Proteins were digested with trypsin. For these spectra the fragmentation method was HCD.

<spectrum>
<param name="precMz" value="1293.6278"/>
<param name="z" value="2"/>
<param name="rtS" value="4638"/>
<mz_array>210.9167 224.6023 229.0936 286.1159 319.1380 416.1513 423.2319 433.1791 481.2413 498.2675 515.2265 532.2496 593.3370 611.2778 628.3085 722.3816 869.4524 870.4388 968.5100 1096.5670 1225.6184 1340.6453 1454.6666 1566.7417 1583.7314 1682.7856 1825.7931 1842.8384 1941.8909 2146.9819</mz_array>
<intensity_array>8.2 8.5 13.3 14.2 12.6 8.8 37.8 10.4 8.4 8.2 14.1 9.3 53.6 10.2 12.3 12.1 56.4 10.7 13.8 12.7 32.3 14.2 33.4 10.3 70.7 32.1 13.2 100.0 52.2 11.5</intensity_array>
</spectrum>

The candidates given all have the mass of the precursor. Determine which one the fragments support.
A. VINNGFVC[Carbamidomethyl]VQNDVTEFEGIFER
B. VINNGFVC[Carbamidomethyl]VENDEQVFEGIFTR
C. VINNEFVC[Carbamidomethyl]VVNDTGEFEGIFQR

B = VINNGFVC[Carbamidomethyl]VENDEQVFEGIFTR.

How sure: 0.99
Assignments: 229.0936 is internal NN | 286.1159 is internal NNG | 319.1380 is internal NGF | 423.2319 is y3 | 433.1791 is internal NNGF | 481.2413 is b5-NH3 | 498.2675 is b5 | 593.3370 is y5 | 628.3085 is b6-NH3 | 722.3816 is y6 | 869.4524 is y7 | 968.5100 is y8 | 1096.5670 is y9 | 1225.6184 is y10 | 1340.6453 is y11 | 1454.6666 is y12 | 1583.7314 is y13 | 1682.7856 is y14 | 1825.7931 is y15-NH3 | 1842.8384 is y15 | 1941.8909 is y16 | 2146.9819 is b19-NH3